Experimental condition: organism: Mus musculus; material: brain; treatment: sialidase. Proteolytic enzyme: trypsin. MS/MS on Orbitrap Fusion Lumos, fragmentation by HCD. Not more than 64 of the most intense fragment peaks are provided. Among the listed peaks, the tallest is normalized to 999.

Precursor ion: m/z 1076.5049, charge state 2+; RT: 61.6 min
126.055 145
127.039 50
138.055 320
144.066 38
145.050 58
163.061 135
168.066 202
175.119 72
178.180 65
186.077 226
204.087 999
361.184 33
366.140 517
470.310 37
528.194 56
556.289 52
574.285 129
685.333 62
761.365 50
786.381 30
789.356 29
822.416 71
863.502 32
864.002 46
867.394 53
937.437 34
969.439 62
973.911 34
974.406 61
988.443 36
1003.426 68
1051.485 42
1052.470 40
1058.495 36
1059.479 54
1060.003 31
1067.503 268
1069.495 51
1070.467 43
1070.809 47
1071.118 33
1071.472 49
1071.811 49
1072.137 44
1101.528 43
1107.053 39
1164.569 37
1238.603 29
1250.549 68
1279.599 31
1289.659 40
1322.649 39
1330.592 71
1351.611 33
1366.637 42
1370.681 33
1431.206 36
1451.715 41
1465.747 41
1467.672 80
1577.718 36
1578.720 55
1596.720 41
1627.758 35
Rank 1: LTGFHETSN(deam)INDFSAGVAN(deam)R
Estimated confidence: secure, 98%
PTMs: deamidation on N9 and deamidation on N19 | Molecular formula: C92H138N26O34 | Calculated mass: 2150.9869 Da | Precursor mass error: +3.9 ppm | Backbone bonds with an ion: 12 of 19 | Order not shown by the fragments: L1-T2, G3-F4, F13-V17, A18-N19
Ions assigned: y1 at 175.119 | y3 at 361.184 | b5 at 556.289 | b6 at 685.333 | b7 at 786.381 | y8 at 822.416 | y16++ at 867.394 | y9 at 937.437 | y18++ at 969.439 | b9 at 988.443 | y10 at 1051.485 | prec-H2O++ at 1067.503 | b10 at 1101.528 | y11 at 1164.569 | y12 at 1279.599 | b12 at 1330.592 | y13 at 1366.637 | y14 at 1467.672 | y15-H2O at 1578.720 | y15 at 1596.720